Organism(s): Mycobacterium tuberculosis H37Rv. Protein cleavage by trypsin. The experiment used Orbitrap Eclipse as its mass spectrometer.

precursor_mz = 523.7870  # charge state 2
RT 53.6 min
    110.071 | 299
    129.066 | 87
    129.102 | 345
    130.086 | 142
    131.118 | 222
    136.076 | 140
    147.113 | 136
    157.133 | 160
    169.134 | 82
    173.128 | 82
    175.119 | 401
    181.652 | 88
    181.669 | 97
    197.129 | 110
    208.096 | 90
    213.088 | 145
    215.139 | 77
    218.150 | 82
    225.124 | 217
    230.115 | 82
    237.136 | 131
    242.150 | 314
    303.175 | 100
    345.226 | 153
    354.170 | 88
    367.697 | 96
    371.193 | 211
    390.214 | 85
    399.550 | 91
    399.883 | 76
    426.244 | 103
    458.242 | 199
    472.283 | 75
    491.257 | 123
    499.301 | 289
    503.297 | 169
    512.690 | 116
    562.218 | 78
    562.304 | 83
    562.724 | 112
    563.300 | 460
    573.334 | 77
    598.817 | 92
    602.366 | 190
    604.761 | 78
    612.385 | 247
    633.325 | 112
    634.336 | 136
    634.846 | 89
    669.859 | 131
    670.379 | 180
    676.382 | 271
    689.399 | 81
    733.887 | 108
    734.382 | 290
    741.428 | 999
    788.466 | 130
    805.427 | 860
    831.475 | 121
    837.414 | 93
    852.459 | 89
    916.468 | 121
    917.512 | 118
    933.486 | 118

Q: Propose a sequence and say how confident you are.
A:
- LQEIAM[Oxidation]GIR - 99%

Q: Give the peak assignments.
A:
- 175.119: y1
- 225.124: b2-NH3
- 242.150: b2
- 345.226: y3
- 354.170: b3-NH3
- 371.193: b3
- 458.242: y8-H2O++
- 499.301: y5-CH4SO
- 563.300: y5
- 612.385: y6-CH4SO
- 676.382: y6
- 741.428: y7-CH4SO
- 805.427: y7
- 933.486: y8

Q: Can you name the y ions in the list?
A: y1, y3, y5, y6, y7 and y8.

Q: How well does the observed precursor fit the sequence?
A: A theoretical m/z of 523.7868 puts the error at +0.4 ppm.

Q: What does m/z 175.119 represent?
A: The ion at m/z 175.119 is y1, corresponding to the last residue (R), charge 1+.

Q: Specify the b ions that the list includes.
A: b2 and b3.